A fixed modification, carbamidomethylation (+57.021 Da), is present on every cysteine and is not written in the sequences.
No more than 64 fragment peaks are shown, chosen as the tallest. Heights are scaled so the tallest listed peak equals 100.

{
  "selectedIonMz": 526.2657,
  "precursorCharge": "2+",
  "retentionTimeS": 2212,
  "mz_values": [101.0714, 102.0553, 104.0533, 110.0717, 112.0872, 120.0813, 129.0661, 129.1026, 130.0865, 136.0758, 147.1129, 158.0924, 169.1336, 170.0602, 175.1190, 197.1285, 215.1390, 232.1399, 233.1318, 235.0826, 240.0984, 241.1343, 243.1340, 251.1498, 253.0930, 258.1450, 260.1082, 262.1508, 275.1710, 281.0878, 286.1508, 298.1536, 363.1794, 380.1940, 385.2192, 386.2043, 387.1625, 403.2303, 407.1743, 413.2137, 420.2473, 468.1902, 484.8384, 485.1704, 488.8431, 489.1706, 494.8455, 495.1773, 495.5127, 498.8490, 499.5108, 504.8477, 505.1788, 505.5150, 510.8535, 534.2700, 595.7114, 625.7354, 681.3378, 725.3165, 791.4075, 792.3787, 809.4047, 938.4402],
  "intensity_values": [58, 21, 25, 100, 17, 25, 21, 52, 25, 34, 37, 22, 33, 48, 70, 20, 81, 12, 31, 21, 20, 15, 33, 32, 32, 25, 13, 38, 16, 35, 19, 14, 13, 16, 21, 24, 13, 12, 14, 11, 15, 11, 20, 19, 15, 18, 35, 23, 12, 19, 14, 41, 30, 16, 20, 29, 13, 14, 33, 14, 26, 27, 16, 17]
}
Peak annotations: y1 147.1129; y2 275.1710; y3 403.2303; y4 534.2700; y5 681.3378; y6 809.4047; y7 938.4402; b2 243.1340; y1-H2O 129.1026; y1-NH3 130.0865; y2-NH3 258.1450; y3-H2O 385.2192; y3-NH3 386.2043; y6-NH3 792.3787; a2 215.1390; int. QFM 407.1743; immonium Q 101.0714; immonium E 102.0553; immonium M 104.0533; immonium F 120.0813
Putative IDs:
#1 IEQFMQQK [firm, 99%]
Modified residues: none; Molecular formula: C46H74N12O14S; Calculated monoisotopic mass: 1050.5168 Da; Precursor error: +0.0 ppm; Explained intensity: 35%; Bonds covered: 7 of 7; Observed mass: 1050.517 Da; Order not fixed by the main ion series: none

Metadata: Enzyme used for proteolysis: trypsin. These are HCD spectra acquired on Q Exactive HF.